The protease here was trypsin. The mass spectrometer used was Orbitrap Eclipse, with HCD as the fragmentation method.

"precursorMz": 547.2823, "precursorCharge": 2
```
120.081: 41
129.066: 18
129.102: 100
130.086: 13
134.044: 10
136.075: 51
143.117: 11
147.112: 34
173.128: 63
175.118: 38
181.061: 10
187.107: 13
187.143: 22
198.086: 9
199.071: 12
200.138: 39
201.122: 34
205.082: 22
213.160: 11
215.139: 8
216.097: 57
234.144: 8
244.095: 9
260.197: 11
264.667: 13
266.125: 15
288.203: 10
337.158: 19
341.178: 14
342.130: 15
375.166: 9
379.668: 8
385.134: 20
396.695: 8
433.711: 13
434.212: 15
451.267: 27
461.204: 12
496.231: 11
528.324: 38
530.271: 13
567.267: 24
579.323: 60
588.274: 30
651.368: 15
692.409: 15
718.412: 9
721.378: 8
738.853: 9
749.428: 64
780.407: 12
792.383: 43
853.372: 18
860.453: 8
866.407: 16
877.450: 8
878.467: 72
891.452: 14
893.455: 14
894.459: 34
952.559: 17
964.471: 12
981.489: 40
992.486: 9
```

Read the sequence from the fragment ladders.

The 2+ precursor at m/z 547.2823 corresponds to a neutral mass of 1092.550 Da.

y ions read from the C-terminal end; the starting point is water plus a proton (19.018):
y1 175.118: +156.100 = R
y2 288.203: +113.085 = L/I
y3 451.267: +163.064 = Y
y4 579.323: +128.056 = Q
y5 692.409: +113.086 = L/I
y6 749.428: +57.019 = G
y7 878.467: +129.039 = E
Remaining mass between the last y ion and MH+: 215.09 = a gap consistent with N + T, or Q + S

Sequence with mass gaps: {215.09}EGLQYLR. Read L as L or I.

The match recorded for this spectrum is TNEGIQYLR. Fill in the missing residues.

- TN: calculated 215.091, observed 215.09
The whole peptide comes to 1092.556 Da, against 1092.550 measured.

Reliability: very strong
Peak labels:
y7	878.47
y6	749.43
y4	579.32
b2	216.10
Y immonium	136.08
y1	175.12
y3	451.27
b4-NH3	385.13
y5	692.41
b2-NH3	199.07
y2	288.20
b2-H2O	198.09
y7-H2O	860.45